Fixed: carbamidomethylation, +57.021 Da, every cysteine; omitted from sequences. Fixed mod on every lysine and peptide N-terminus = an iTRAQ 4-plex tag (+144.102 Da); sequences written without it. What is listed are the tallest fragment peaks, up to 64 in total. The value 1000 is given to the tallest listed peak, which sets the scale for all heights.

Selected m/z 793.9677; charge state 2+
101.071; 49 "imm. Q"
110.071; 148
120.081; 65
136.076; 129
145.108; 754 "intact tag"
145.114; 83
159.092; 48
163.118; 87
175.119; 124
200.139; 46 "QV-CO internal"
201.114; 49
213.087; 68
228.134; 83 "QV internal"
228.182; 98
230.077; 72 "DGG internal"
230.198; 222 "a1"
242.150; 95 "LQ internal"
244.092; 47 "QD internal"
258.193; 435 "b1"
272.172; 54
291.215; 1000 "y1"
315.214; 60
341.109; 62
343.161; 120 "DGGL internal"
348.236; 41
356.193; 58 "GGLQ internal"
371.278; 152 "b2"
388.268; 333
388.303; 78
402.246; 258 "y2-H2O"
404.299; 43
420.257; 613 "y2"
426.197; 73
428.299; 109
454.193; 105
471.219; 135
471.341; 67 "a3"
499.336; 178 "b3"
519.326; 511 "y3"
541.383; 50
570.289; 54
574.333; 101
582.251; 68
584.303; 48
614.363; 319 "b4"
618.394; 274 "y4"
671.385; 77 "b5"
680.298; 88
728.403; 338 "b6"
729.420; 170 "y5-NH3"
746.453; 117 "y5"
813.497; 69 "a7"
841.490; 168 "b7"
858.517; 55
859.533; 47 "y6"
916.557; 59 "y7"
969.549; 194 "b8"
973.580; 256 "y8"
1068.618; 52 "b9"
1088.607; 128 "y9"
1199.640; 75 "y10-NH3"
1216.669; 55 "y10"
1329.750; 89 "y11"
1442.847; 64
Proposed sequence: ILQDGGLQVVEK, probability 0.99
Modified residues: only the fixed ones
Error: -4.7 ppm
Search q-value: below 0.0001
Protein's organism: Mus musculus
Neutral mass: 1585.921 Da

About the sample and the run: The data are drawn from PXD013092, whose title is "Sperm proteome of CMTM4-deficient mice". The sample is from Mus musculus. Recorded for this sample: material: sperm; itraq mix: Cmtm4 knockout and wild type. The peptides result from digestion with trypsin. Mass spectrometer: Q Exactive.